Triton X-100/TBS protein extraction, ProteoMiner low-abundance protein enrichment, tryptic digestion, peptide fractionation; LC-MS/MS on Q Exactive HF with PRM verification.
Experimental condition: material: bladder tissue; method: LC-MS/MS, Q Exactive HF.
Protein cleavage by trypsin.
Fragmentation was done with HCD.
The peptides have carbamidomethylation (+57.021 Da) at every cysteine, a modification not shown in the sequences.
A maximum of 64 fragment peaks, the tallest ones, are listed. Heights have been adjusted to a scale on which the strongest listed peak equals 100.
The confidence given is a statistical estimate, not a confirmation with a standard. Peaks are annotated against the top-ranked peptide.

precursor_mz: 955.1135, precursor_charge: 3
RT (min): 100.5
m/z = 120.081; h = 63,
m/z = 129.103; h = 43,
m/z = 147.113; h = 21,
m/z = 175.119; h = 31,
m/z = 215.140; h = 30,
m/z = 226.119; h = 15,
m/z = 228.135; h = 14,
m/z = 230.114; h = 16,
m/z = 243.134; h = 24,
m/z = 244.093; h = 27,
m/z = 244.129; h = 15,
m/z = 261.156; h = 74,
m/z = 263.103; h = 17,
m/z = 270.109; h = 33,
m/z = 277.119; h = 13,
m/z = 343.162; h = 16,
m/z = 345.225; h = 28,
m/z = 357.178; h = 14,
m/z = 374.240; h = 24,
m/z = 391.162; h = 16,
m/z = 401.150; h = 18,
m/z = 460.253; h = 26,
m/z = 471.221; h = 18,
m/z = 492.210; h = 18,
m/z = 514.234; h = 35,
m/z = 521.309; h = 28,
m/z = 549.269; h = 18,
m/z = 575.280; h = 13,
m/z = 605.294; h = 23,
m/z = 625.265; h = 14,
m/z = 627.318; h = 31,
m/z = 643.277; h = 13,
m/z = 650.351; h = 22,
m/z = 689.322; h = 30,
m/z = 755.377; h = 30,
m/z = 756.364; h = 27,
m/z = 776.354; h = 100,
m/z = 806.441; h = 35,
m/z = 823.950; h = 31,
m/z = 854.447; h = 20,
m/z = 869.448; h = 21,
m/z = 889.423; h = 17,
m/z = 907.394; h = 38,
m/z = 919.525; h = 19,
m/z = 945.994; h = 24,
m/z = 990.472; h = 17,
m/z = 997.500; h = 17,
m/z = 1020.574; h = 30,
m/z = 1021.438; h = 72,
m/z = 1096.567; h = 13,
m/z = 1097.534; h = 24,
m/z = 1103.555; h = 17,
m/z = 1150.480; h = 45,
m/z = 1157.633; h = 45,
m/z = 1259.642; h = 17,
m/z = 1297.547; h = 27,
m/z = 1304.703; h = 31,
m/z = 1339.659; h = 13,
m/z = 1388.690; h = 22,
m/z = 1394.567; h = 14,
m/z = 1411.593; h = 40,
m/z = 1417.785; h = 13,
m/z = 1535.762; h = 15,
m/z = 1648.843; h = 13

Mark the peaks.
  175.119 y1
  345.225 y3
  460.253 y4
  575.280 y5
  689.322 y6
  776.354 y7
  907.394 y8
  1021.438 y9
  1150.480 y10
  1297.547 y11
  1411.593 y12
  243.134 b2
  643.277 b6
  756.364 b7
  869.448 b8
  997.500 b9
  1096.567 b10
  1339.659 b12
  1394.567 y12-NH3
  625.265 b6-H2O
  215.140 a2
  228.135 internal-QV
  244.093 internal-NE
  270.109 internal-PGD
  277.119 internal-FE
  343.162 internal-VNE
  357.178 internal-NEI
  391.162 internal-NFE
  401.150 internal-PGDM
  471.221 internal-QVNE
  514.234 internal-PGDML
  627.318 internal-PGDMLL
  120.081 Imm-F

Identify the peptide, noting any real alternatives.
IEPGDMLLQVNEINFENMSNDDAVR (prob. 99%)

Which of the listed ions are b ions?
b2, b6, b7, b8, b9, b10 and b12.

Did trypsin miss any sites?
Zero.

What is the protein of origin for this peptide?
Segment polarity protein dishevelled homolog DVL-3 (DVL3, Q92997), residues 293 to 317.